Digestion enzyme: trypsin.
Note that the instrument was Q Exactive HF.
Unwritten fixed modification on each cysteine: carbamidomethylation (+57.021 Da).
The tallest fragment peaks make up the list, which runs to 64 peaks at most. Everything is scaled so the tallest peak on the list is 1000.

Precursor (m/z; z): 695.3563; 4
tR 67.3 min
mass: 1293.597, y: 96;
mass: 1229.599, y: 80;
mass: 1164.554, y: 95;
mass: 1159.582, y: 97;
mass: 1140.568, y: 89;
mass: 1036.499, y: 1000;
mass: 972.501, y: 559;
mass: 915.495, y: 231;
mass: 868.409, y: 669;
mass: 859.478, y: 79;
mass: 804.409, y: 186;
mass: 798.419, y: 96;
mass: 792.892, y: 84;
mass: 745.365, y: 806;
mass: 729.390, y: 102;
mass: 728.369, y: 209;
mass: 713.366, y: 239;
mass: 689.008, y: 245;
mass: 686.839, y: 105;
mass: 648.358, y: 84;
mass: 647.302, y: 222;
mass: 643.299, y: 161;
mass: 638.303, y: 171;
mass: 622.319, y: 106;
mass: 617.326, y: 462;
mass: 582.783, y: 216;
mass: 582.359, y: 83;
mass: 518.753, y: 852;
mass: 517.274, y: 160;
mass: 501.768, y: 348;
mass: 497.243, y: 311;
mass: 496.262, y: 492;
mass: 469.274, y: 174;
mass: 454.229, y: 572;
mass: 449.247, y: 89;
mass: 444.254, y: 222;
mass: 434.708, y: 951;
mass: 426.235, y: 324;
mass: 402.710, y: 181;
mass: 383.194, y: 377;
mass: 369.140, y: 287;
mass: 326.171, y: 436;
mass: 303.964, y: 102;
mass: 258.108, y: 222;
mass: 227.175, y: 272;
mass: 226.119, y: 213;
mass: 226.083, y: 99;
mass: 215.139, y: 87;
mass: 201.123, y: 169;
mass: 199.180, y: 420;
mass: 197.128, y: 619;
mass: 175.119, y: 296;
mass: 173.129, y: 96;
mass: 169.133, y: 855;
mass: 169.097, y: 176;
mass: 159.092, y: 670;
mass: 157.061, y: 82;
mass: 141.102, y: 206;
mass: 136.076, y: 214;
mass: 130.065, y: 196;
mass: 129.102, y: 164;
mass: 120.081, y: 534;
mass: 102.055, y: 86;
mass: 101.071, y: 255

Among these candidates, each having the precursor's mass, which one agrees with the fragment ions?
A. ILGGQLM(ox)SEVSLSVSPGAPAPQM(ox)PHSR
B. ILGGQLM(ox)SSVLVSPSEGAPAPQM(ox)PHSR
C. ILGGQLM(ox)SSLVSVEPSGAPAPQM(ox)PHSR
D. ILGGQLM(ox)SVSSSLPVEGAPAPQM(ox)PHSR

It is D, ILGGQLM(ox)SVSSSLPVEGAPAPQM(ox)PHSR. Matches among the b and y ions: 13 for A, 15 for B, 13 for C and 18 for D.

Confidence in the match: 99%
Annotation: 101.07 immonium Q | 102.06 immonium E | 141.10 int AP-CO | 169.10 int AP | 169.13 int PV-CO | 173.13 int SL-CO | 175.12 y1 | 197.13 int PV | 199.18 a2 | 201.12 int SL | 226.12 int PQ | 227.18 b2 | 258.11 int EGA | 326.17 int PVE | 383.19 int PVEG | 402.71 y7-CH4SO²⁺ | 434.71 y7²⁺ | 454.23 int PVEGA | 469.27 b5 | 496.26 y4 | 497.24 y14³⁺ | 518.75 y9²⁺ | 582.36 b6 | 582.78 y11²⁺ | 638.30 y12-H2O²⁺ | 643.30 y5 | 647.30 y12²⁺ | 713.37 y14-CH4SO²⁺ | 729.39 b7 | 745.37 y14²⁺ | 798.42 b8-H2O | 804.41 y7-CH4SO | 868.41 y7 | 915.50 b9 | 972.50 y9-CH4SO | 1036.50 y9 | 1164.55 y11 | 1229.60 y12-CH4SO | 1293.60 y12